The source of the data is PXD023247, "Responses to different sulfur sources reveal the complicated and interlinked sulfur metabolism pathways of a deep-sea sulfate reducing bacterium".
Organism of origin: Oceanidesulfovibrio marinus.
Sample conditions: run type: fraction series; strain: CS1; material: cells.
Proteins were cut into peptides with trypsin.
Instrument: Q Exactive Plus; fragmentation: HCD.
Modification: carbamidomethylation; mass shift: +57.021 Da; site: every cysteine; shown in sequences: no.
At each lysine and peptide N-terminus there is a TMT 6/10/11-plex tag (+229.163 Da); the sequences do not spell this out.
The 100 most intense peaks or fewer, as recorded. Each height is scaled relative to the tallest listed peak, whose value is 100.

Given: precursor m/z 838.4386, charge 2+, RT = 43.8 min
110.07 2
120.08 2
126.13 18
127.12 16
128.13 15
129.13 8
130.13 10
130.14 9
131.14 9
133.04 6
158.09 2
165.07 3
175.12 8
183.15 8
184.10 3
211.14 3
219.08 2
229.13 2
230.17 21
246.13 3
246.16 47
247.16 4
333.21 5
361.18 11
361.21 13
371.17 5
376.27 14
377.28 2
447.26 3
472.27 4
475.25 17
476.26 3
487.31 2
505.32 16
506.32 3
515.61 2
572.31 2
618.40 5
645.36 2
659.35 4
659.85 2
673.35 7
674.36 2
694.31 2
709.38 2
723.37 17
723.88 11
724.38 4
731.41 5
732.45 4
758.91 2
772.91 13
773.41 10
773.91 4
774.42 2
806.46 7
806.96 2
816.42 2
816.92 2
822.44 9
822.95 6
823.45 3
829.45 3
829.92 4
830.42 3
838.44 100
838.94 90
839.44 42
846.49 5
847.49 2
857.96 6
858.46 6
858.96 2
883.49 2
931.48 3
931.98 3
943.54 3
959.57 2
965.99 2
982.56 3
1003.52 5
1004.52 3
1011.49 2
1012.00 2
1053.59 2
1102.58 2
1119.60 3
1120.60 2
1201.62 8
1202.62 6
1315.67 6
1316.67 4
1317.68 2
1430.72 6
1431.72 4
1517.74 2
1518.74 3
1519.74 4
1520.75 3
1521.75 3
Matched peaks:
ion	m/z
y1	175.12
y2	246.16
y3	361.18
y6	694.31
y9	1003.52
y11	1201.62
b1	361.21
b2	475.25
b3	572.31
b4	673.35
b6	883.49
b7	982.56
b8	1053.59
b11	1430.72
y1-NH3	158.09
y2-NH3	229.13
a1	333.21
a2	447.26
a4	645.36
precursor-NH3²⁺	829.92
precursor²⁺	838.44
internal-PL-CO	183.15
internal-PL	211.14
F immonium	120.08
intact tag	230.17
reporter ion	126.13
reporter ion	127.12
reporter ion	128.13
reporter ion	129.13
reporter ion	130.13
reporter ion	130.14
reporter ion	131.14
y2 isotope	247.16
b2 isotope	476.26
b4 isotope	674.36
precursor-NH3²⁺ isotope	830.42
precursor²⁺ isotope	838.94
precursor²⁺ 2nd isotope	839.44
y9 isotope	1004.52
y11 isotope	1202.62
b11 isotope	1431.72
Matches:
1. MNPTPLVAFDDAR | 99%
Mods: only the fixed ones
Monoisotopic mass: 1674.8602 Da
Mass error: +1.4 ppm
Explained intensity: 67%
Precursor neutral mass: 1674.863 Da